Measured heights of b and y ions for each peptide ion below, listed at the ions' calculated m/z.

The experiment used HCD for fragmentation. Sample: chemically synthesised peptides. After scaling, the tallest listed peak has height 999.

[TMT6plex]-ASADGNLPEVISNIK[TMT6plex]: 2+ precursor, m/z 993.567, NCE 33
301.207 270 b1
376.276 639 y1
388.239 200 b2
459.276 170 b3
489.360 200 y2
564.845 20 y8++
574.303 999 b4
603.403 160 y3
631.325 70 b5
690.435 410 y4
745.368 390 b6
803.519 160 y5
858.452 509 b7
902.587 90 y6
955.505 20 b8
1031.630 20 y7
1084.547 100 b9
1128.683 370 y8
1183.616 80 b10
1241.767 50 y9
1296.700 50 b11
1355.810 10 y10
1383.732 10 b12
1412.831 110 y11
1497.775 20 b13
1527.858 10 y12

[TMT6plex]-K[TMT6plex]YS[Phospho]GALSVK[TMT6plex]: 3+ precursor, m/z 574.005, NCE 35
294.218 380 b1++
375.749 360 b2++
376.276 809 y1
459.249 60 b3++
475.344 330 y2
487.759 50 b4++
523.278 360 b5++
562.376 999 y3
579.820 240 b6++
587.428 90 b1
675.460 509 y4
746.497 90 y5
803.519 599 y6

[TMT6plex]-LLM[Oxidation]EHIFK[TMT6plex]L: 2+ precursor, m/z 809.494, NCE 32
343.254 879 b1
456.338 699 b2
489.360 480 y2
603.374 190 b3
636.428 999 y3
638.370 190 y8++
732.416 340 b4
743.946 839 b8++
749.512 639 y4
869.475 330 b5
886.571 589 y5
982.559 280 b6
1015.614 300 y6
1129.628 150 b7
1162.649 150 y7
1275.733 110 y8

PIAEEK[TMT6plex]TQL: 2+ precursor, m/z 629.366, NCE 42
132.102 70 y1
211.144 999 b2
282.181 390 b3
411.224 140 b4
563.819 100 b8++
718.466 350 y4
847.509 250 y5
976.551 320 y6
1047.588 889 y7
1160.672 150 y8

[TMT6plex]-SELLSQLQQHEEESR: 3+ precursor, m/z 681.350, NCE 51
175.119 210 y1
262.151 240 y2
317.202 160 b1
391.194 70 y3
446.245 999 b2
520.236 80 y4
559.329 829 b3
649.279 90 y5
672.413 290 b4
759.445 110 b5
786.338 60 y6
887.504 50 b6
1000.588 10 b7

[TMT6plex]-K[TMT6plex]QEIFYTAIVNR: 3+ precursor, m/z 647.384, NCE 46
175.119 450 y1
289.162 80 y2
294.218 130 b1++
358.247 190 b2++
388.230 110 y3
422.768 999 b3++
479.310 420 b4++
501.314 70 y4
552.845 519 b5++
572.352 130 y5
587.428 80 b1
634.376 270 b6++
673.399 160 y6
684.900 110 b7++
715.487 50 b2
720.419 30 b8++
836.462 120 y7
844.529 120 b3
957.613 50 b4
983.531 120 y8
1096.615 40 y9
1104.682 30 b5
1225.658 30 y10
1267.745 10 b6
1353.716 20 y11